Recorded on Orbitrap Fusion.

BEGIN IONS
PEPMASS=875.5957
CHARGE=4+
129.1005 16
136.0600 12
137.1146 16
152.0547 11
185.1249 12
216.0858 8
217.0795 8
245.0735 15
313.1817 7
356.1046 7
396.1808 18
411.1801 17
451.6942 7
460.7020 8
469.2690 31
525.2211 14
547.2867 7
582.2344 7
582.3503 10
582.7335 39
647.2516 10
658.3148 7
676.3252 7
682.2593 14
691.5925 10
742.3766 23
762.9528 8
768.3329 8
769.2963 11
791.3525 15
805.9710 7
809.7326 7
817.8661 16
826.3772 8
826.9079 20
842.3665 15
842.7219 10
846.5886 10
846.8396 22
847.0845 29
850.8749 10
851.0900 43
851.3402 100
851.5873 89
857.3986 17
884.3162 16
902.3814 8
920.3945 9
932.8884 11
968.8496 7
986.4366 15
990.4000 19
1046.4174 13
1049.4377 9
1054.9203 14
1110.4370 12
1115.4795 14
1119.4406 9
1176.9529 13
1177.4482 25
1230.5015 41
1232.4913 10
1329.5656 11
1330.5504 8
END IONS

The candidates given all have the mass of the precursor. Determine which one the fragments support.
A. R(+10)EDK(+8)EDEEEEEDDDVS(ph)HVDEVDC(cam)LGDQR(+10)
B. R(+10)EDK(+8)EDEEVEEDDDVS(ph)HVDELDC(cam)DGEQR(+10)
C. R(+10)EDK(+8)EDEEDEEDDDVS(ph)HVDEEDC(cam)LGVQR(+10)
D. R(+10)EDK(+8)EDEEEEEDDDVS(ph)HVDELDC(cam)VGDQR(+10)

C

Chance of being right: 0.99
Explained peaks:
- 185.1249: y1
- 217.0795: int(ED-28)
- 245.0735: int(ED)
- 313.1817: y2
- 396.1808: b6^2
- 411.1801: b3
- 451.6942: b7-18^2
- 460.7020: b7^2
- 469.2690: y4
- 525.2211: b8^2
- 547.2867: b4
- 582.3503: y5
- 582.7335: b9^2
- 647.2516: b10^2
- 658.3148: b5-18
- 676.3252: b5
- 742.3766: y6
- 768.3329: y13-98^2
- 769.2963: b12^2
- 791.3525: b6
- 817.8661: y14-98^2
- 851.0900: precursor-98^4
- 851.3402: precursor-98^4 13C
- 851.5873: precursor-98^4 13C2
- 857.3986: y7
- 884.3162: b14^2
- 902.3814: b7-18
- 920.3945: b7
- 932.8884: y16-98^2
- 986.4366: y8
- 990.4000: y17-98^2
- 1049.4377: b8
- 1054.9203: y18-98^2
- 1115.4795: y9
- 1119.4406: y19-98^2
- 1176.9529: y20-98^2
- 1177.4482: y20-98^2 13C
- 1230.5015: y10
- 1329.5656: y11
- 1330.5504: y11 13C